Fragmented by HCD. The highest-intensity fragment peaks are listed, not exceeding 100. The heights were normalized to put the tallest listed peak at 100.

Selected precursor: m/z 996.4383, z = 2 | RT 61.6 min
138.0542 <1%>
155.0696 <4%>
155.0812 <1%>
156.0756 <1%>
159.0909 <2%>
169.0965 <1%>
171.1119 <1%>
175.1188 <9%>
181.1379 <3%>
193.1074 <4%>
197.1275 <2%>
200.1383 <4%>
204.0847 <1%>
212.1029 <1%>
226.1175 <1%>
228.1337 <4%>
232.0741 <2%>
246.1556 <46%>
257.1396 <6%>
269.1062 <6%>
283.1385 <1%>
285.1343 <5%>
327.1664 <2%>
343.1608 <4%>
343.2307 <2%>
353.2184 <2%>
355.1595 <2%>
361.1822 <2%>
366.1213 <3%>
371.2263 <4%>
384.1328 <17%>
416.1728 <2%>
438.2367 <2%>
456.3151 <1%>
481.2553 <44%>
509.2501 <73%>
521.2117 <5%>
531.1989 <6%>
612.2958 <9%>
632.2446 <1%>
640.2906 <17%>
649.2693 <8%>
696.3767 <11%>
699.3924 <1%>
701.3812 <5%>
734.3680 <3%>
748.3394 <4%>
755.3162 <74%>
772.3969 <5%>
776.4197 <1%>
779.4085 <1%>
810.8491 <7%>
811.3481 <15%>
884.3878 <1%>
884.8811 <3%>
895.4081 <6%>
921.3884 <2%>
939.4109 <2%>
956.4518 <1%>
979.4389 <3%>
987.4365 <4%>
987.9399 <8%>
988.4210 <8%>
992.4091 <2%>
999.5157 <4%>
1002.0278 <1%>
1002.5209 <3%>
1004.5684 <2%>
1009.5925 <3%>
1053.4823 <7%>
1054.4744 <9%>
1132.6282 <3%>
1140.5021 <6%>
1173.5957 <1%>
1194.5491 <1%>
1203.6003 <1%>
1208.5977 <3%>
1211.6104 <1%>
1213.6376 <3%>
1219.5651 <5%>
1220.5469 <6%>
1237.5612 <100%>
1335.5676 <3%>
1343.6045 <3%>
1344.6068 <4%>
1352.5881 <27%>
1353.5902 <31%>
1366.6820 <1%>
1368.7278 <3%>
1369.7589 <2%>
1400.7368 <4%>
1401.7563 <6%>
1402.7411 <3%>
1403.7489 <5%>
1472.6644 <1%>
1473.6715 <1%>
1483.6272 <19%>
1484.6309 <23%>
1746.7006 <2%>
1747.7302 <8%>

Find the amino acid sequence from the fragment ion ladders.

For the precursor at m/z 996.4383 in charge state 2+, the neutral mass is 1990.862 Da.

y ladder, read from the C-terminal end, beginning with water plus a proton (19.018):
y1 175.1188: +156.1010 = R
y2 246.1556: +71.0368 = A
y3 361.1822: +115.0266 = D
y4 521.2117: +160.0295 = C(+57.02)
y5 649.2693: +128.0576 = Q
y6 748.3394: +99.0701 = V
y7 895.4081: +147.0687 = F
y9 1053.4823: +158.0742 = a gap, perhaps A + S, or G + T
y10 1140.5021: +87.0198 = S
y11 1237.5612: +97.0591 = P
y12 1352.5881: +115.0269 = D
y13 1483.6272: +131.0391 = M
MH+ - last y ion: 508.24 = a gap, not read here

Stepping through the b ions from the N-terminus, beginning from a proton (1.007):
b ion 509.2501: +508.2428 = a gap, not read here
b ion 640.2906: +131.0405 = M
b ion 755.3162: +115.0256 = D
b ion 1343.6045: +588.2883 = a gap, not read here

Partial sequence: [gap 508.2428]MDPS[gap 158.0742]FVQC[+57.0215]DAR.

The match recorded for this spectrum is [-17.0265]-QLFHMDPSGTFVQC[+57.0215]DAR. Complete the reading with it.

508.2428 = [-17.0265]-QLFH (calculated 508.243)
158.0742 = GT (calculated 158.069)
Total: 1990.867 Da calculated, 1990.862 Da from the precursor.

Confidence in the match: almost certain
Peak identities: y1+ at 175.1188 | y2+ at 246.1556 | y3+ at 361.1822 | y4+ at 521.2117 | y5+ at 649.2693 | y6+ at 748.3394 | y7+ at 895.4081 | y9+ at 1053.4823 | y10+ at 1140.5021 | y11+ at 1237.5612 | y12+ at 1352.5881 | y13+ at 1483.6272 | y14++ at 810.8491 | y15++ at 884.3878 | b4+ at 509.2501 | b5+ at 640.2906 | b6+ at 755.3162 | b12+ at 1343.6045 | y5-NH3+ at 632.2446 | y12-NH3+ at 1335.5676 | b8-H2O+ at 921.3884 | a2+ at 197.1275 | a4+ at 481.2553 | a5+ at 612.2958 | parent-H2O++ at 987.4365 | int VQ-CO at 200.1383 | int VQ at 228.1337 | int FH-CO at 257.1396 | int HM at 269.1062 | int FH at 285.1343 | int PSGT at 343.1608 | int HMD at 384.1328 | int FHM at 416.1728 | int FHMD at 531.1989 | parent-H2O++ M+1 at 987.9399 | b12+ M+1 at 1344.6068 | y12+ M+1 at 1353.5902 | y13+ M+1 at 1484.6309